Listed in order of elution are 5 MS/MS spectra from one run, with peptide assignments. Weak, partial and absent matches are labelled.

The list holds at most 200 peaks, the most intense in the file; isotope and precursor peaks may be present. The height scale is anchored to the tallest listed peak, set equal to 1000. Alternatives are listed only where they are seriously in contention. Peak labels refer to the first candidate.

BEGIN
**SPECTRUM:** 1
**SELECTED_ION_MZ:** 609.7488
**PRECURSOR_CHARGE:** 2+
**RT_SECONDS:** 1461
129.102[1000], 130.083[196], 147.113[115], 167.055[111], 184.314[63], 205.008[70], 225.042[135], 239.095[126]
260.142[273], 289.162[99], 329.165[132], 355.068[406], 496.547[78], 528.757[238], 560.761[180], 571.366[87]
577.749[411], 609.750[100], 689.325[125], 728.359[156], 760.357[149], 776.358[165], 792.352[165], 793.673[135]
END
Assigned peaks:
- y1+, 147.11
- y7+, 792.35
- b2+, 260.14
- y1-H2O+, 129.10
- y7-CH4SO+, 728.36
- b3-H3PO4+, 329.17
- prec-H3PO4++, 560.76
- prec-CH4SO++, 577.75
- prec++, 609.75
ID: KMS[Phospho]PTGNEM[Oxidation]K (0.90)
Elemental formula: C45H80N13O20PS2
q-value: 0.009
Organism: Homo sapiens

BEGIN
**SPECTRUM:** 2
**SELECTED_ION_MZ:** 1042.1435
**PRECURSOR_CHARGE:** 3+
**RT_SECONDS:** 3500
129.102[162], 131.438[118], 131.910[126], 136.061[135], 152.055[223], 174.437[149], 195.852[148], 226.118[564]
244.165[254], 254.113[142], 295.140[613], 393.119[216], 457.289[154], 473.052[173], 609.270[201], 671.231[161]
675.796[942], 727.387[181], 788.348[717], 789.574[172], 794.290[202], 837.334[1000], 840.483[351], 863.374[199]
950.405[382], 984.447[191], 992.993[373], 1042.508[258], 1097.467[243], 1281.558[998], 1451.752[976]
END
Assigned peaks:
- y2+, 244.17
- y9+, 863.37
- y10+, 950.41
- y11+, 1097.47
- y13+, 1281.56
- y16++, 837.33
- b8+, 840.48
- b14+, 1451.75
- y1-H2O+, 129.10
- y8-H2O+, 788.35
- y14-H3PO4++, 675.80
- internal PQ, 226.12
- internal PQS[Phospho], 393.12
ID: KPSLVSDLPWEGAAPQS[Phospho]PSFSGSEDSGSPK (0.90)
Elemental formula: C133H203N34O51P
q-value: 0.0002
Organism: Homo sapiens

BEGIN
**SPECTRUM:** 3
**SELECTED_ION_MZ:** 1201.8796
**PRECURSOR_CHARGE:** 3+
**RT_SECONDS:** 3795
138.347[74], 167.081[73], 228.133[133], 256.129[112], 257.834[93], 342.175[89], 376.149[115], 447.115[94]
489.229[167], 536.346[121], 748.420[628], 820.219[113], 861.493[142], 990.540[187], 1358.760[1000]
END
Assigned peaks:
- y4+, 536.35
- y6+, 748.42
- y7+, 861.49
- y8+, 990.54
- y12+, 1358.76
- b2+, 228.13
- b3+, 342.18
- internal PSA, 256.13
- internal PDY, 376.15
- internal LPDY, 489.23
ID: LNNSS[Phospho]PNSSGGVKEDC[Carbamidomethyl]TASMEPSAIELPDYLIK (0.30); LNNSSPNSSGGVKEDC[Carbamidomethyl]TAS[Phospho]MEPSAIELPDYLIK (0.05); LNNSSPNS[Phospho]SGGVKEDC[Carbamidomethyl]TASMEPSAIELPDYLIK (0.05); LNNSSPNSS[Phospho]GGVKEDC[Carbamidomethyl]TASMEPSAIELPDYLIK (0.05)
These differ only in where the modification sits.

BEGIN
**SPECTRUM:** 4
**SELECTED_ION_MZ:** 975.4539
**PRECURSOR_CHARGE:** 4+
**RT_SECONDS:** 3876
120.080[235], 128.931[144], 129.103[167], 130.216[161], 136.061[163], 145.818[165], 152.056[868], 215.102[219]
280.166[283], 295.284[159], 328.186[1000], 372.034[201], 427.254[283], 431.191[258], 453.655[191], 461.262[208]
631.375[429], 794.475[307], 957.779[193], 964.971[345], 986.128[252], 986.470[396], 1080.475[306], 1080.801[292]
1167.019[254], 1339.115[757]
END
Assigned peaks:
- y6+, 631.38
- y18++, 964.97
- y25++, 1339.12
- b2+, 215.10
- b3+, 328.19
- b4+, 427.25
- y1-H2O+, 129.10
- imm. F, 120.08
ID: VDLVSFPSS[Phospho]PIMVDNDSSGTSDKDHSEILDGISNIK (0.35); VDLVSFPS[Phospho]SPIMVDNDSSGTSDKDHSEILDGISNIK (0.10)
These differ only in where the modification sits.

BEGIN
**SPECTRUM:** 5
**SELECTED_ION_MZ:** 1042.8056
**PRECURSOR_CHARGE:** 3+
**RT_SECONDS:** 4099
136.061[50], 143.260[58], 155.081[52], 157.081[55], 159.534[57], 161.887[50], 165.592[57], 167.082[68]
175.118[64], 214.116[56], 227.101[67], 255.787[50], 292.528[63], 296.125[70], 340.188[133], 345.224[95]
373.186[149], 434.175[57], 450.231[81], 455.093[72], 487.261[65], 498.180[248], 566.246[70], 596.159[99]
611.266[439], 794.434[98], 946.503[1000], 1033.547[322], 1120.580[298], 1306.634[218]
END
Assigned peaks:
- y1+, 175.12
- y3+, 345.22
- y9+, 946.50
- y10+, 1033.55
- y11+, 1120.58
- y13+, 1306.63
- b5+, 596.16
- b5-H3PO4+, 498.18
- b6-H3PO4+, 611.27
- internal GP, 155.08
- internal AAA, 214.12
- internal PE, 227.10
- internal PEI, 340.19
- internal PFQ, 373.19
ID: SDS[Phospho]PEIPFQAAAGPSDGLDASSPGNSFVGLR (0.75); S[Phospho]DSPEIPFQAAAGPSDGLDASSPGNSFVGLR (0.15)
These differ only in where the modification sits.
Organism: Homo sapiens

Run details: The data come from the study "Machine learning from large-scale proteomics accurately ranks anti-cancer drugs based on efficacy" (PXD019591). Sample from Homo sapiens. Conditions of this sample: material: cancer cell line. The sample was digested using trypsin. The data come from Q Exactive Plus.